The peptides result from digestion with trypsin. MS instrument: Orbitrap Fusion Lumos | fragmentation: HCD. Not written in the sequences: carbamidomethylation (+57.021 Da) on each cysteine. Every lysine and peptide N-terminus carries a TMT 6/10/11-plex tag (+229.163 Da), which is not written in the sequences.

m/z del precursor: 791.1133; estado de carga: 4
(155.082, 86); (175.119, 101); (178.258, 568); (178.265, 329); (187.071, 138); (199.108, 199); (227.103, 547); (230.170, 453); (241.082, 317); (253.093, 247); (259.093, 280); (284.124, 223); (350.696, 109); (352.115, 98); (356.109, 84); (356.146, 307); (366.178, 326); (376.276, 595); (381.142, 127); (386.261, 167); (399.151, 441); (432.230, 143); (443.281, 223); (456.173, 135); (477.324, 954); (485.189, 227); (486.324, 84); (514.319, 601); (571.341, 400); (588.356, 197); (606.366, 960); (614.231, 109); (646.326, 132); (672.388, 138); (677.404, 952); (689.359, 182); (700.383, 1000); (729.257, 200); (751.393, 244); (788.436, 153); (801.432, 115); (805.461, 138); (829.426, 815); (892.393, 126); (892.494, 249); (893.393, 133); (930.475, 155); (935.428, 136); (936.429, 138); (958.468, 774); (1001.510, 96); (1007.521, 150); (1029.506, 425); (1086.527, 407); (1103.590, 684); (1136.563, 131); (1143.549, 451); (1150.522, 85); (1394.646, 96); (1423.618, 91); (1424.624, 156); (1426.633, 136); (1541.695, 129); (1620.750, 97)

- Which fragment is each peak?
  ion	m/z
y(1)	376.276
y(2)	477.324
y(3)	606.366
y(4)	677.404
y(5)	805.461
y(6)	892.494
y(7)	1007.521
y(8)	1136.563
y(10)	1394.646
y(12)	1620.750
b(2)	386.261
b(3)	443.281
b(4)	514.319
b(5)	571.341
b(6)	700.383
b(7)	829.426
b(8)	958.468
b(9)	1029.506
b(10)	1086.527
b(11)	1143.549
b(15)	1541.695
y(3)-H2O	588.356
y(5)-NH3	788.436
a(4)	486.324
a(6)	672.388
a(7)	801.432
a(8)	930.475
a(9)	1001.510
GP internal	155.082
GE internal	187.071
PE-CO internal	199.108
PE internal	227.103
EE-H2O internal	241.082
EE internal	259.093
GPE internal	284.124
PEE internal	356.146
PEGD internal	399.151
PEEE internal	485.189
PEEEE internal	614.231
PEEEED internal	729.257
cleaved tag	230.170

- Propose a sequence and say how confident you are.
  1. GVGAGEEEAGGPEGDPEEEEDSQAETK: 99%

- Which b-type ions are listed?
  b2, b3, b4, b5, b6, b7, b8, b9, b10, b11 and b15.

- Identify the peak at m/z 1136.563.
  At m/z 1136.563: y(8), corresponding to the last 8 residues (EDSQAETK), charge 1+.